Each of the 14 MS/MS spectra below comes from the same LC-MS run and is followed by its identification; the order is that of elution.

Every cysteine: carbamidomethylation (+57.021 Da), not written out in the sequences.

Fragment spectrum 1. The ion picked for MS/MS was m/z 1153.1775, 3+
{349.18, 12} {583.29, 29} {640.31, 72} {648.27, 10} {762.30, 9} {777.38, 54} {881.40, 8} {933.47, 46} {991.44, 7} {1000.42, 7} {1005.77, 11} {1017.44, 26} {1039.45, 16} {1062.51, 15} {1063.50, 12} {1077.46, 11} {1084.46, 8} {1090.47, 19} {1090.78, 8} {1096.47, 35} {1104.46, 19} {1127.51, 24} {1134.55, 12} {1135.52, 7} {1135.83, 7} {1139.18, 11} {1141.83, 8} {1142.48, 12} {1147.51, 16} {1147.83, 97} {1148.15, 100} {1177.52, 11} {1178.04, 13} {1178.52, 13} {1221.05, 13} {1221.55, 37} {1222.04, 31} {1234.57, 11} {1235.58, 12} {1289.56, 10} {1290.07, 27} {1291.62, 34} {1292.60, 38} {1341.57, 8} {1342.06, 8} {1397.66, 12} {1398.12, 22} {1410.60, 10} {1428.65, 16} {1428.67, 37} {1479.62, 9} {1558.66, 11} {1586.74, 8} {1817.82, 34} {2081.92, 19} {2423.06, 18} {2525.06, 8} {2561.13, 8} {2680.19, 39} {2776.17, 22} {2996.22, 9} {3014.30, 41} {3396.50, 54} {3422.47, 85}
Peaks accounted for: 349.18 y3, 583.29 y5, 640.31 y6, 777.38 y7, 933.47 y9, 1062.51 y10, 1234.57 y12, 1291.62 y13, 1428.67 y14, 1586.74 y16, 1817.82 y19, 2081.92 y21, 1177.52 y24^2, 1221.05 y25^2, 1289.56 y26^2, 1017.44 b10, 1104.46 b11, 2525.06 b26, 2423.06 y25-18, 2561.13 y26-17, 2776.17 y28-17, 648.27 b7-17, 762.30 b8-17, 1000.42 b10-17, 1147.51 precursor-17^3, 1290.07 y26^2 13C
Peptide: TAGNTGYNTHSTGNTYGSSGTHGTAEGVHGPHSSR
Estimated confidence: strong, 90%
Taxon: Sordaria macrospora

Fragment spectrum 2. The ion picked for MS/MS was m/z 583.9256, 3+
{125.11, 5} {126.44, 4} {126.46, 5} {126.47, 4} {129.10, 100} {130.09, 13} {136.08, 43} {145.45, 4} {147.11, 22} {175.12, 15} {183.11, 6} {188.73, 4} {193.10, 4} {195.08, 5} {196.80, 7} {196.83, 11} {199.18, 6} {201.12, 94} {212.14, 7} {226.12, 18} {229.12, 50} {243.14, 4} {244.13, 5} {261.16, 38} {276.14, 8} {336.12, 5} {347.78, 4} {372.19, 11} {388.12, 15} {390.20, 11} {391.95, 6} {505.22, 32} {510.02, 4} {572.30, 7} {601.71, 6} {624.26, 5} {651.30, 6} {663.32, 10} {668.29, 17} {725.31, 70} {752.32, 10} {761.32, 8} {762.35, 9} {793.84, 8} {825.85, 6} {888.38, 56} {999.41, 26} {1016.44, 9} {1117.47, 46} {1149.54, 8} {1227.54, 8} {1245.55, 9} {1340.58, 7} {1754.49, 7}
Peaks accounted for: 147.11 y1, 261.16 y2, 390.20 y3, 505.22 y4, 668.29 y5, 725.31 y6, 888.38 y7, 1016.44 y8, 1117.47 y9, 761.32 y12^2, 825.85 y13^2, 229.12 b2, 1245.55 b10, 129.10 y1-18, 130.09 y1-17, 243.14 y2-18, 244.13 y2-17, 372.19 y3-18, 999.41 y8-17, 752.32 y12-18^2, 1227.54 b10-18, 201.12 a2, 276.14 int. M[Oxidation]K, 336.12 int. GYD, 136.08 immonium Y
Peptide: VEEM[Oxidation]KTQYGYDENK
Estimated confidence: very strong, 99%
Taxon: Sordaria macrospora

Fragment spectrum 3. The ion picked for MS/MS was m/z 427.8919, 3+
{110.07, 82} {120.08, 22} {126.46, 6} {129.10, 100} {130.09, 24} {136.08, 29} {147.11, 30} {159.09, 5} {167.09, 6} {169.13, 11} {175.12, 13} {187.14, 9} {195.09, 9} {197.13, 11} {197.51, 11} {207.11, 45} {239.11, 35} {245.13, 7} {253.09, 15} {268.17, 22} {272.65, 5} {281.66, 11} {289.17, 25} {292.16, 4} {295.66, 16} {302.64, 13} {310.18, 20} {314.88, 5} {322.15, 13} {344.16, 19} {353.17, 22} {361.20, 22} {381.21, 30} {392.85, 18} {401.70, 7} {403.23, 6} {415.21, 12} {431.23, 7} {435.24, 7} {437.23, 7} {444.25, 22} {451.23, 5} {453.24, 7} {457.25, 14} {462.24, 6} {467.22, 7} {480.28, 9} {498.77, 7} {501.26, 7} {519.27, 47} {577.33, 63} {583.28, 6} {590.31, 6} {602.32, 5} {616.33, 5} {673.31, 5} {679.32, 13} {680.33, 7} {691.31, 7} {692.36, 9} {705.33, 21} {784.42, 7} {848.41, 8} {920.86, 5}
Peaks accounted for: 147.11 y1, 310.18 y2, 381.21 y3, 480.28 y4, 577.33 y5, 289.17 y5^2, 692.36 y6, 415.21 y7^2, 239.11 b2, 453.24 b4, 590.31 b5, 295.66 b5^2, 705.33 b6, 353.17 b6^2, 401.70 b7^2, 451.23 b8^2, 129.10 y1-18, 130.09 y1-17, 292.16 y2-18, 322.15 b3-18, 435.24 b4-18, 344.16 b6-18^2, 169.13 int. PV-28, 197.13 int. PV, 253.09 int. HD, 268.17 int. PVA, 431.23 int. PVAY, 467.22 int. TLHD, 110.07 immonium H, 136.08 immonium Y
Peptide: THTLHDPVAYK
Estimated confidence: very strong, 99%
Taxon: Sordaria macrospora

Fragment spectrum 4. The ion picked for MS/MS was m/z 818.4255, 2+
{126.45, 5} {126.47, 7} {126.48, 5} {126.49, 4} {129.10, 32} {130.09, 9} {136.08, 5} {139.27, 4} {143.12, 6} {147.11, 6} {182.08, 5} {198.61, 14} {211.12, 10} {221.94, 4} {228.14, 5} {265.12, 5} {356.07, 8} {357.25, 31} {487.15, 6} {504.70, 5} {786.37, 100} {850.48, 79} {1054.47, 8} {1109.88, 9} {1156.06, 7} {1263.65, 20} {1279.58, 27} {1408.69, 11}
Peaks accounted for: 147.11 y1, 357.25 y3, 850.48 y9, 1408.69 y15, 228.14 b2, 786.37 b8, 1054.47 b11, 1279.58 b14, 129.10 y1-18, 130.09 y1-17, 211.12 b2-17
Peptide: ARPSTASDPGNGPAPLK
Estimated confidence: strong, 90%
Taxon: Sordaria macrospora

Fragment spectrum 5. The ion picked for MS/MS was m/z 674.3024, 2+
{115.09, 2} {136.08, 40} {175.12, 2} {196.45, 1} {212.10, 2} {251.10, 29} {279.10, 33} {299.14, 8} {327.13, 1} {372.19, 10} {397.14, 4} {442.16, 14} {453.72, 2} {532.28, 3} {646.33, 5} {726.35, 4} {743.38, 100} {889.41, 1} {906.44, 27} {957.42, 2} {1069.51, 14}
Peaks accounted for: 175.12 y1, 532.28 y5, 646.33 y6, 743.38 y7, 372.19 y7^2, 906.44 y8, 453.72 y8^2, 1069.51 y9, 279.10 b2, 442.16 b3, 726.35 y7-17, 889.41 y8-17, 251.10 a2, 212.10 int. PN, 299.14 int. YY-28, 327.13 int. YY, 136.08 immonium Y
Peptide: DYYYPNSQAAR
Estimated confidence: very strong, 99%
Taxon: Sordaria macrospora

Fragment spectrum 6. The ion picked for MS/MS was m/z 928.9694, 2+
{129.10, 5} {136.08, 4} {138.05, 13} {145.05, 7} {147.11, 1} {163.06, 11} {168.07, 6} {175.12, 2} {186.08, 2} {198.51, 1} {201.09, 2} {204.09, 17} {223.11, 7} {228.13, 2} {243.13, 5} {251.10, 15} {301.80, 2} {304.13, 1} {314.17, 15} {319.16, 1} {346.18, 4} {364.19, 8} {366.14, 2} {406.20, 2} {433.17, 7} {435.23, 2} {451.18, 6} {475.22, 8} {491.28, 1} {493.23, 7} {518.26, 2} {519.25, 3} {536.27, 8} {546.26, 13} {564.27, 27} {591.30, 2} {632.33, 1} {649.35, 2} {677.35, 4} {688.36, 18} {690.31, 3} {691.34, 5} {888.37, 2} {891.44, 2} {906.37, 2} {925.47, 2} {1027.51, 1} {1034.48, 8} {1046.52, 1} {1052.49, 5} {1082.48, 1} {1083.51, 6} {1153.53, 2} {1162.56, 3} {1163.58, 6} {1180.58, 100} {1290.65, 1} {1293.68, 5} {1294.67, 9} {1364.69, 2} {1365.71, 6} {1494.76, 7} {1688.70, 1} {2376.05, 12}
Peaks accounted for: 147.11 y1, 491.28 y4, 925.47 y8, 1180.58 y11, 1293.68 y12, 1364.69 y13, 251.10 b2, 364.19 b3, 493.23 b4, 564.27 b5, 677.35 b6, 129.10 y1-18, 1162.56 y11-18, 346.18 b3-18, 475.22 b4-18, 546.26 b5-18, 223.11 a2, 536.27 a5, 649.35 a6, 201.09 int. EA, 243.13 int. IE, 314.17 int. IEA, 406.20 int. YIE, 136.08 immonium Y
Peptide: SYIEAIPGTYAAESEKK
Estimated confidence: very strong, 99%
Taxon: Sordaria macrospora

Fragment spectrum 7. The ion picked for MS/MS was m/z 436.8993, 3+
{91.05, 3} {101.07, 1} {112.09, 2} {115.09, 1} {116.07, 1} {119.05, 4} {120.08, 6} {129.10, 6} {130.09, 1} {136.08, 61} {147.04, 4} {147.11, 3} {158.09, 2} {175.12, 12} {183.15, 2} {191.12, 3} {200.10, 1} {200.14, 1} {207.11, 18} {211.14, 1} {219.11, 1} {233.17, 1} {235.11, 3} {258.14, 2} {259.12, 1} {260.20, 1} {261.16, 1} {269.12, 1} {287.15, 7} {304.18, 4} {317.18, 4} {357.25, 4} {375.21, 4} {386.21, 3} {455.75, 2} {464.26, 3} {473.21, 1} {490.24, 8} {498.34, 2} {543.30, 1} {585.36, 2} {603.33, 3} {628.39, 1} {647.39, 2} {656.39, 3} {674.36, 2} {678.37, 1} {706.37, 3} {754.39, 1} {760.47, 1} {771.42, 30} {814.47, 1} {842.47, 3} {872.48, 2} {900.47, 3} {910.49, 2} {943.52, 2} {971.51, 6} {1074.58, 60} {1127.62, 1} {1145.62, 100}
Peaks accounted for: 175.12 y1, 490.24 y3, 603.33 y4, 674.36 y5, 771.42 y6, 386.21 y6^2, 464.26 y7^2, 1074.58 y8, 1145.62 y9, 235.11 b2, 706.37 b6, 158.09 y1-17, 473.21 y3-17, 754.39 y6-17, 910.49 y7-17, 455.75 y7-17^2, 1127.62 y9-18, 207.11 a2, 678.37 a6, 191.12 int. AF-28, 219.11 int. AF, 304.18 int. FR, 375.21 int. AFR, 112.09 immonium R-17, 120.08 immonium F, 136.08 immonium Y
Peptide: YAFRPALWER
Estimated confidence: very strong, 99%
Taxon: Sordaria macrospora

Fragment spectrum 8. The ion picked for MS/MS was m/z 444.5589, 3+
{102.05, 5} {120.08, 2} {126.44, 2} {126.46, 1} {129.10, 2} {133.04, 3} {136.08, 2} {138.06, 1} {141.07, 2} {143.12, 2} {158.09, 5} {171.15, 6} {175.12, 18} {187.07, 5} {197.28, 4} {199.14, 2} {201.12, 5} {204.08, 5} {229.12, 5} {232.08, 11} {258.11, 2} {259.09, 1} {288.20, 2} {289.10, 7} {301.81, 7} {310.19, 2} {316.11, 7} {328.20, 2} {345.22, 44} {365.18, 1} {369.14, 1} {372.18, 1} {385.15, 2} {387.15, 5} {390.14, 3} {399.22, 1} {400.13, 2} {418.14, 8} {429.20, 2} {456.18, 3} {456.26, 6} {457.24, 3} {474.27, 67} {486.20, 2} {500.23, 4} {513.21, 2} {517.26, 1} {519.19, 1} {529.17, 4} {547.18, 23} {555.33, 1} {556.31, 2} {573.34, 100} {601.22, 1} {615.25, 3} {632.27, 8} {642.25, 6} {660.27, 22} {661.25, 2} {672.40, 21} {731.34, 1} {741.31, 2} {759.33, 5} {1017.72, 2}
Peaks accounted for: 175.12 y1, 288.20 y2, 345.22 y3, 474.27 y4, 573.34 y5, 672.40 y6, 232.08 b2, 289.10 b3, 418.14 b4, 547.18 b5, 660.27 b6, 759.33 b7, 158.09 y1-17, 328.20 y3-17, 456.26 y4-18, 457.24 y4-17, 555.33 y5-18, 556.31 y5-17, 400.13 b4-18, 529.17 b5-18, 642.25 b6-18, 133.04 a1, 204.08 a2, 390.14 a4, 519.19 a5, 731.34 a7, 171.15 int. VV-28, 187.07 int. GE, 199.14 int. VV, 201.12 int. VE-28, 229.12 int. VE, 258.11 int. AGE, 259.09 int. EE, 316.11 int. GEE, 372.18 int. EEL, 387.15 int. AGEE, 429.20 int. GEEL, 102.05 immonium E
Peptide: CAGEELVVEGLR
Estimated confidence: very strong, 99%
Taxon: Sordaria macrospora

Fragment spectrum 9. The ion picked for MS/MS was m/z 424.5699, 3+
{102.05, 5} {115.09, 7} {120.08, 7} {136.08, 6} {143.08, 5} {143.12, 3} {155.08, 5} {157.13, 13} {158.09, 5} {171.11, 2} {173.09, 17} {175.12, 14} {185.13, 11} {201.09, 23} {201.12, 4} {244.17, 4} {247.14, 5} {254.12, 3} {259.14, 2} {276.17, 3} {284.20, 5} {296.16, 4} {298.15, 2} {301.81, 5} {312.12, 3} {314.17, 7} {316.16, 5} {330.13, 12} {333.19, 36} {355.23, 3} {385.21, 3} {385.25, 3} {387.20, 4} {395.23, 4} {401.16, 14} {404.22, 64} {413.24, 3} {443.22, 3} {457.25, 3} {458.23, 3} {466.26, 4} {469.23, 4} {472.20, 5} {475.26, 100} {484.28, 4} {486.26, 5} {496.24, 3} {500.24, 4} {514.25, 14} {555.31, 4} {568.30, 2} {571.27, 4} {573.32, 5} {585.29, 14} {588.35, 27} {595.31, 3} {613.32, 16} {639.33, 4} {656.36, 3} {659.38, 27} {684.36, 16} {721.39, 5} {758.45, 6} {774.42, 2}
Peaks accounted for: 175.12 y1, 276.17 y2, 333.19 y3, 404.22 y4, 475.26 y5, 588.35 y6, 659.38 y7, 758.45 y8, 201.09 b2, 330.13 b3, 401.16 b4, 514.25 b5, 613.32 b6, 684.36 b7, 158.09 y1-17, 259.14 y2-17, 316.16 y3-17, 387.20 y4-17, 457.25 y5-18, 458.23 y5-17, 312.12 b3-18, 496.24 b5-18, 595.31 b6-18, 173.09 a2, 656.36 a7, 115.09 int. AA-28, 143.08 int. AA, 143.12 int. VA-28, 157.13 int. AL-28, 171.11 int. VA, 185.13 int. AL, 284.20 int. ALV, 296.16 int. EAL-18, 314.17 int. EAL, 355.23 int. ALVA, 443.22 int. EEAL, 102.05 immonium E
Peptide: AEEALVAIAAGTR
Estimated confidence: very strong, 99%
Taxon: Sordaria macrospora

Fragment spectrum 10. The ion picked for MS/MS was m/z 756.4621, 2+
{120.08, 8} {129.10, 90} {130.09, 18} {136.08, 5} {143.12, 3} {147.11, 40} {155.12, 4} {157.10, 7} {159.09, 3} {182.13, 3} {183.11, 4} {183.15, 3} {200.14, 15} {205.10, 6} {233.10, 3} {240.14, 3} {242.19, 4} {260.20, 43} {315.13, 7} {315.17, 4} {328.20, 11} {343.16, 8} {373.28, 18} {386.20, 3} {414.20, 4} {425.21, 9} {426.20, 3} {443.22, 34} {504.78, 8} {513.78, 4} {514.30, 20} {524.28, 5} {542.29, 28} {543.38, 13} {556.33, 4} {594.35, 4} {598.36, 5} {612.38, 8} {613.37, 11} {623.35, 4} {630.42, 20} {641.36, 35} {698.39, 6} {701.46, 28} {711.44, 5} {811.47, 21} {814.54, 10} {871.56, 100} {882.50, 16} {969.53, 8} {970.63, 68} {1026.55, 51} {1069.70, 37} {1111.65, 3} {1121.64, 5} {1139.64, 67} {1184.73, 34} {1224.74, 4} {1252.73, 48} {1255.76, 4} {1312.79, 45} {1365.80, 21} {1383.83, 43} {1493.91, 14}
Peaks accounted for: 147.11 y1, 260.20 y2, 373.28 y3, 543.38 y5, 630.42 y6, 701.46 y7, 814.54 y8, 871.56 y9, 970.63 y10, 1069.70 y11, 1184.73 y12, 1255.76 y13, 1312.79 y14, 1383.83 y15, 200.14 b2, 328.20 b4, 443.22 b5, 542.29 b6, 641.36 b7, 698.39 b8, 811.47 b9, 882.50 b10, 969.53 b11, 1026.55 b12, 513.78 b12^2, 1139.64 b13, 1252.73 b14, 1365.80 b15, 129.10 y1-18, 130.09 y1-17, 242.19 y2-18, 182.13 b2-18, 183.11 b2-17, 240.14 b3-17, 425.21 b5-18, 426.20 b5-17, 524.28 b6-18, 623.35 b7-18, 504.78 b12-18^2, 1121.64 b13-18, 514.30 a6, 613.37 a7, 1111.65 a13, 157.10 int. VG, 315.13 int. AGAD, 343.16 int. GADV
Peptide: KAGADVVGLASGLLLK
Estimated confidence: very strong, 99%
Taxon: Sordaria macrospora

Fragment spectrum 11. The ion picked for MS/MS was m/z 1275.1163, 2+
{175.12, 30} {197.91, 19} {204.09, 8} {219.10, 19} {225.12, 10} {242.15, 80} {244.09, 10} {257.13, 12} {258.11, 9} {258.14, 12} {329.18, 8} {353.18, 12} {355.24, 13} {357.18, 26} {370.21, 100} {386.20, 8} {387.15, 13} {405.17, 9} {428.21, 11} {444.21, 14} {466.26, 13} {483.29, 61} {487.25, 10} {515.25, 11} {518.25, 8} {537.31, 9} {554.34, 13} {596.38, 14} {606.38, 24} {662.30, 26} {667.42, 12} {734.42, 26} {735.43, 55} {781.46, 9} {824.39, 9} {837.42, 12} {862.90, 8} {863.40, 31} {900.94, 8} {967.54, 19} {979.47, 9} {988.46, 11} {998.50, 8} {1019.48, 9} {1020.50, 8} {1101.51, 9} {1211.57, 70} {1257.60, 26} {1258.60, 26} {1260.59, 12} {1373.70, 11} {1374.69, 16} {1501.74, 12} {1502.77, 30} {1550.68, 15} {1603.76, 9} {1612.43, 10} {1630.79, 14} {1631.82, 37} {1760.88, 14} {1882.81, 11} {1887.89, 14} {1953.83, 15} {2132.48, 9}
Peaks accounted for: 219.10 y2, 405.17 y4, 518.25 y5, 662.30 y7, 1882.81 y17, 1953.83 y18, 242.15 b2, 370.21 b3, 483.29 b4, 596.38 b5, 667.42 b6, 781.46 b7, 967.54 b8, 1373.70 b11, 1630.79 b13, 1887.89 b16, 387.15 y4-18, 225.12 b2-17, 353.18 b3-17, 466.26 b4-17, 979.47 b17-17^2, 258.11 int. EGA, 258.14 int. SGI, 329.18 int. ASGI, 355.24 int. QIL, 357.18 int. GIAD
Peptide: IQQILANWDKYQEEGASGIADAE
Estimated confidence: very strong, 99%
Taxon: Sordaria macrospora

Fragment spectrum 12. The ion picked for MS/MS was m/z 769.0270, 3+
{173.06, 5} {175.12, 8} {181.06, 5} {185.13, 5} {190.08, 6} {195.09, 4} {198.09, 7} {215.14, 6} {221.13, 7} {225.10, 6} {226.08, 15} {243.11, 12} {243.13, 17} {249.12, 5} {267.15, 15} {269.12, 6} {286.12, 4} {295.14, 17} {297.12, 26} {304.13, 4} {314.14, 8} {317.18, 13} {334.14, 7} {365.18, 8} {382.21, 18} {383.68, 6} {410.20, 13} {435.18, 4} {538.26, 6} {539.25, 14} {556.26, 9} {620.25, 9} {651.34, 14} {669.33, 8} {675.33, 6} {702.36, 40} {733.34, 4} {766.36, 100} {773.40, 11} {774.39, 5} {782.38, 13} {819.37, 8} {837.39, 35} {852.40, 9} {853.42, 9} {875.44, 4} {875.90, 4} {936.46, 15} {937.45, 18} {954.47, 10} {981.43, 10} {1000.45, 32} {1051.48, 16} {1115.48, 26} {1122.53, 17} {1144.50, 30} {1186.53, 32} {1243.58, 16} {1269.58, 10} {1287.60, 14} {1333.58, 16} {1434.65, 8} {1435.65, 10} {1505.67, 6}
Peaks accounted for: 766.36 y6, 383.68 y6^2, 837.39 y7, 1000.45 y8, 1115.48 y9, 1186.53 y10, 1333.58 y11, 1434.65 y12, 1505.67 y13, 243.11 b2, 702.36 y6-64, 773.40 y7-64, 936.46 y8-64, 1122.53 y10-64, 1269.58 y11-64, 225.10 b2-18, 226.08 b2-17, 297.12 b3-17, 410.20 b4-17, 538.26 b5-18, 539.25 b5-17, 651.34 b6-18, 782.38 b7-18, 853.42 b8-18, 954.47 b9-18, 1287.60 b12-18, 185.13 int. AL, 215.14 int. LE-28, 221.13 int. TF-28, 243.13 int. LE, 249.12 int. TF, 286.12 int. MAT-18, 304.13 int. MAT, 334.14 int. FAD, 620.25 int. PSM[Oxidation]CK, 1435.65 y12 13C
Peptide: QNALELMATFADYAPSM[Oxidation]CKK
Estimated confidence: very strong, 99%
Taxon: Sordaria macrospora

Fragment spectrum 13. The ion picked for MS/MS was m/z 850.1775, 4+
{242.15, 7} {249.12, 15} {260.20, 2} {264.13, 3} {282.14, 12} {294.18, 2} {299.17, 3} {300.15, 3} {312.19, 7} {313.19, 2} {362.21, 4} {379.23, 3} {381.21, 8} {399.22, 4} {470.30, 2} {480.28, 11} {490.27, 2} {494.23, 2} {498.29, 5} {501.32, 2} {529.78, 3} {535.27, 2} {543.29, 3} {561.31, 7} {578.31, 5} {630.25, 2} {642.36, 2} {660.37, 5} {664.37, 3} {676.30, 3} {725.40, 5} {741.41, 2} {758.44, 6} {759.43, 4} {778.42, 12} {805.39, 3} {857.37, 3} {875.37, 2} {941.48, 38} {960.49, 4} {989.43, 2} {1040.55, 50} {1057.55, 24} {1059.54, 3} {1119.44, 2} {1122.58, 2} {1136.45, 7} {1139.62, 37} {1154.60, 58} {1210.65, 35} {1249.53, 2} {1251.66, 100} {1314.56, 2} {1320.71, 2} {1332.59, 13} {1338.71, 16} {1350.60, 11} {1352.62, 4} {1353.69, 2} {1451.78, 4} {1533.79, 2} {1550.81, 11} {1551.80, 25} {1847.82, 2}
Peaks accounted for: 260.20 y2, 758.44 y7, 960.49 y9, 1057.55 y10, 1154.60 y11, 1251.66 y12, 1550.81 y15, 875.37 b12, 989.43 b14, 1136.45 b15, 1249.53 b16, 1350.60 b17, 741.41 y7-17, 1533.79 y15-17, 1338.71 y27-17^2, 630.25 b9-18, 857.37 b12-18, 1332.59 b17-18, 242.15 int. LQ, 264.13 int. PPS-18, 282.14 int. PPS, 294.18 int. LTP-18, 299.17 int. AGGL, 300.15 int. PTT, 312.19 int. LTP, 399.22 int. PLTS, 494.23 int. PPPSD, 498.29 int. PLTSV
Peptide: GGSSGSGSAGGLGGM[Oxidation]LTPLTSVPTTPPPSDAGELQLK
Estimated confidence: strong, 90%
Taxon: Sordaria macrospora
Likely also present: TFIQAVVYNYNVLR, 2+, precursor 850.46. Ions: 249.12 b2, 362.21 b3, 490.27 b4, 561.31 b5, 660.37 b6, 664.37 y5, 759.43 b7, 778.42 y6, 941.48 y7, 1040.55 y8, 1139.62 y9, 1210.65 y10

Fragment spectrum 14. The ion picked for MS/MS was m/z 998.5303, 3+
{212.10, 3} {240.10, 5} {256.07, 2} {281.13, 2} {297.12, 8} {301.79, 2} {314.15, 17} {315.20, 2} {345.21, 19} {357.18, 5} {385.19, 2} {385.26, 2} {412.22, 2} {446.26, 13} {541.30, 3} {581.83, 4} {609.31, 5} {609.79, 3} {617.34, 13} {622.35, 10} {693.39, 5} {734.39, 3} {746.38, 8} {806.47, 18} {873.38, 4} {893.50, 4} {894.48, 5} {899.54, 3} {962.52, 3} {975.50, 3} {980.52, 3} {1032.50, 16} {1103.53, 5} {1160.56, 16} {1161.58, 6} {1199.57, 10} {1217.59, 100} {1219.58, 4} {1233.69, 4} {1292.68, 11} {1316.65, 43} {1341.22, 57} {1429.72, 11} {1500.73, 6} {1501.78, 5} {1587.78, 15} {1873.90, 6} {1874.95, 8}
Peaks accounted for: 345.21 y3, 446.26 y4, 746.38 y6, 975.50 y8, 1032.50 y9, 1103.53 y10, 1160.56 y11, 1217.59 y12, 609.31 y12^2, 1316.65 y13, 1429.72 y14, 1587.78 y16, 894.48 y18^2, 1874.95 y19, 314.15 b3, 1199.57 y12-18, 297.12 b3-17, 212.10 int. PGG, 412.22 int. PGGSI
Peptide: GQQPPGGSIIAISSISALVGGAGQTHYTPTK
Estimated confidence: strong, 90%
Taxon: Sordaria macrospora

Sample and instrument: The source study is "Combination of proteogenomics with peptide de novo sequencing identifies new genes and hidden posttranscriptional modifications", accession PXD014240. The specimen is from Sordaria macrospora. Sample details: strain: R19027 (wild type); genotype: wild type; genome: PRJNA391581; material: mycelium; time: 7 days; medium: BMM liquid medium; method: trypsin digestion, pH 8. Protein cleavage by trypsin.